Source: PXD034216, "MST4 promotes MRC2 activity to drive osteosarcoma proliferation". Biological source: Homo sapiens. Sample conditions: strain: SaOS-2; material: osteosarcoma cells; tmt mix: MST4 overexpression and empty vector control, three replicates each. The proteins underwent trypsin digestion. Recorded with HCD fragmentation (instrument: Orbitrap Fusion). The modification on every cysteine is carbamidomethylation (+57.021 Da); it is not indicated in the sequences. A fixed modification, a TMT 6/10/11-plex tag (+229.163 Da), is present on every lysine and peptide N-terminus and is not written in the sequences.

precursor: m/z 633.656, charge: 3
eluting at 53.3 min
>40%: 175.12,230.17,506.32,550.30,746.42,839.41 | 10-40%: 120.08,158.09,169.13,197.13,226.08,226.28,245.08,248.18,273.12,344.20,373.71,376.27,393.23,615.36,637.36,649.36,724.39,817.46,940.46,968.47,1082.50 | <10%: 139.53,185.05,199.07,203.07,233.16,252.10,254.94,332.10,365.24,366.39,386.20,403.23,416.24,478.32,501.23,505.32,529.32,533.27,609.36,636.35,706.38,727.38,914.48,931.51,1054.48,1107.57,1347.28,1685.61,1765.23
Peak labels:
175.12: y1
403.23: y3
550.30: y4
649.36: y5
746.42: y6
373.71: y6^2
817.46: y7
931.51: y8
393.23: b1
506.32: b2
637.36: b3
724.39: b4
839.41: b5
968.47: b6
1082.50: b7
158.09: y1-NH3
273.12: y2-NH3
386.20: y3-NH3
533.27: y4-NH3
914.48: y8-NH3
706.38: b4-H2O
365.24: a1
478.32: a2
609.36: a3
940.46: a6
169.13: internal PV-CO
185.05: internal SD-H2O
197.13: internal PV
203.07: internal SD
245.08: internal DE
344.20: internal PVF
120.08: F immonium
230.17: intact tag
Leading candidate: YLMSDENAPVFLDR
Confidence: 0.99
Modifications: only the fixed ones
Theoretical neutral mass: 1897.9447 Da
Explained intensity: 80%
Backbone bonds with an ion: 12 of 13
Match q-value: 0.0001
Source protein: 1-phosphatidylinositol 4,5-bisphosphate phosphodiesterase beta-4 (PLCB4, Q15147)
Species: Homo sapiens
Order not fixed by the main ion series: L12-D13